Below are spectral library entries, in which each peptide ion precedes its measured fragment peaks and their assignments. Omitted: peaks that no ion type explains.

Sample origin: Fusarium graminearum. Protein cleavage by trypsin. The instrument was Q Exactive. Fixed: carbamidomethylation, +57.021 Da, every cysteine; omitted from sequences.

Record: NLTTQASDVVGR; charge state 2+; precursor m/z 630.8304
88.0401 / 5.2 "immonium D"; 101.0717 / 6.1 "immonium Q"; 175.1197 / 6.5 "y1";
200.1399 / 100.0 "a2"; 211.1085 / 9.1 "b2-NH3"; 215.1397 / 5.3 "int(LT)";
228.1348 / 40.9 "b2"; 230.1141 / 8.3 "int(TQ)"; 232.1410 / 14.5 "y2";
311.1722 / 11.3 "b3-H2O"; 329.1830 / 11.5 "b3"; 331.2097 / 11.7 "y3";
407.2151 / 8.2 "y8-H2O++"; 412.2189 / 6.2 "b4-H2O"; 430.2778 / 22.0 "y4";
545.3022 / 9.7 "y5"; 703.3771 / 56.5 "y7"; 813.4205 / 4.2 "y8-H2O";
814.4124 / 12.8 "y8-NH3"; 831.4333 / 32.9 "y8"; 932.4818 / 57.9 "y9";
1016.5070 / 4.8 "y10-NH3"; 1033.5305 / 72.6 "y10"
Confidence: 0.99

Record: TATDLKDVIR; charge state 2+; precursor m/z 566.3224
84.0816 / 14.9 "immonium K-NH3"; 86.0972 / 41.6 "immonium L/I"; 145.0975 / 100.0 "a2";
173.0927 / 79.1 "b2"; 175.1197 / 46.6 "y1"; 217.0830 / 12.3 "int(TD)";
242.1867 / 6.3 "int(LK)"; 274.1416 / 6.7 "b3"; 288.1184 / 7.1 "int(ATD)";
288.2045 / 8.1 "y2"; 371.1558 / 8.0 "b4-H2O"; 372.2420 / 21.8 "y6++";
387.2726 / 28.5 "y3"; 389.1672 / 14.6 "b4"; 429.7565 / 15.0 "y7++";
471.2775 / 14.1 "y8-H2O++"; 480.2812 / 50.1 "y8++"; 502.3015 / 51.4 "y4";
515.8021 / 22.9 "y9++"; 557.3182 / 18.9 "prec-H2O++"; 630.3950 / 58.3 "y5";
743.4777 / 46.4 "y6"; 858.5060 / 42.2 "y7"; 959.5557 / 62.9 "y8"
Confidence: 0.99

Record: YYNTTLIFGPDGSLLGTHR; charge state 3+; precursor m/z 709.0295
175.1194 / 15.1 "y1"; 185.0929 / 6.4 "int(PD-CO)"; 187.1446 / 7.2 "int(TL-CO)";
199.1813 / 10.8 "int(LI-CO)"; 213.0871 / 10.1 "int(PD)"; 215.1396 / 12.0 "int(TL)";
216.0985 / 18.5 "int(NT)"; 227.1759 / 6.0 "int(LI)"; 270.1088 / 14.9 "int(GPD)";
278.1139 / 6.2 "int(YN)"; 299.1392 / 100.0 "a2"; 312.1779 / 9.9 "y2";
327.1344 / 18.2 "b2"; 412.2218 / 22.1 "y8-NH3++"; 417.1763 / 7.2 "int(FGPD)";
430.2309 / 8.0 "int(NTTL)"; 441.1757 / 7.3 "b3"; 470.2485 / 47.2 "y4";
526.7795 / 20.8 "y10++"; 546.2861 / 7.0 "y11-H2O++"; 555.2899 / 29.8 "y11++";
583.3331 / 44.8 "y5"; 628.8267 / 17.7 "y12++"; 696.4180 / 20.0 "y6";
738.3505 / 7.0 "b6-H2O"; 783.4533 / 12.4 "y7"; 840.4709 / 49.0 "y8";
937.4833 / 6.3 "y9-H2O"; 955.5012 / 25.0 "y9"; 1052.5472 / 37.5 "y10";
1109.5750 / 89.3 "y11"; 1238.6232 / 6.1 "y12-H2O"; 1256.6438 / 69.8 "y12";
1369.7180 / 14.8 "y13"
Confidence: 0.99

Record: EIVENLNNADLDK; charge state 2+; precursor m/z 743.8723
129.1025 / 5.0 "y1-H2O"; 130.0869 / 4.4 "y1-NH3"; 147.1130 / 5.6 "y1";
201.1243 / 10.7 "int(VE-CO)"; 215.1396 / 100.0 "a2"; 225.1247 / 9.1 "b2-H2O";
229.1183 / 19.3 "int(VE)"; 243.1347 / 55.7 "b2"; 244.0921 / 5.4 "int(EN)";
262.1404 / 13.0 "y2"; 324.1927 / 14.2 "b3-H2O"; 342.2036 / 9.4 "b3";
343.1623 / 12.0 "int(VEN)"; 357.1755 / 5.3 "int(ENL)"; 375.2246 / 16.1 "y3";
415.1571 / 5.8 "int(NNAD)"; 471.2437 / 4.1 "b4"; 490.2516 / 12.1 "y4";
561.2876 / 9.0 "y5"; 675.3312 / 15.3 "y6"; 772.3479 / 8.4 "y7-NH3";
789.3784 / 38.2 "y7"; 902.4529 / 14.0 "y8"; 999.4790 / 6.0 "y9-NH3";
1016.5050 / 30.9 "y9"; 1128.5171 / 10.9 "y10-NH3"; 1145.5460 / 30.6 "y10";
1244.6143 / 25.3 "y11"
Confidence: 0.99

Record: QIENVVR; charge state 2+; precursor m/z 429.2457
72.0817 / 30.4 "immonium V"; 84.0452 / 28.4 "immonium E-H2O"; 86.0973 / 27.6 "immonium L/I";
101.0716 / 11.6 "a1"; 102.0556 / 38.6 "immonium E"; 158.0935 / 6.0 "y1-NH3";
175.1195 / 70.1 "y1"; 214.1555 / 41.3 "a2"; 224.1399 / 18.6 "b2-H2O";
225.1243 / 19.2 "b2-NH3"; 226.0828 / 8.3 "int(EN-H2O)"; 244.0935 / 10.1 "int(EN)";
257.1620 / 10.9 "y2-NH3"; 274.1879 / 39.8 "y2"; 325.1505 / 8.6 "int(ENV-H2O)";
343.1643 / 5.4 "int(ENV)"; 354.1665 / 6.1 "b3-NH3"; 373.2567 / 23.4 "y3";
420.2415 / 100.0 "prec-H2O++"; 467.2275 / 8.8 "b4-H2O"; 470.2759 / 8.6 "y4-NH3";
487.3002 / 56.7 "y4"; 566.2966 / 7.3 "b5-H2O"; 598.3325 / 20.7 "y5-H2O";
599.3206 / 13.7 "y5-NH3"; 616.3433 / 88.5 "y5"; 729.4301 / 6.1 "y6"
Confidence: 0.99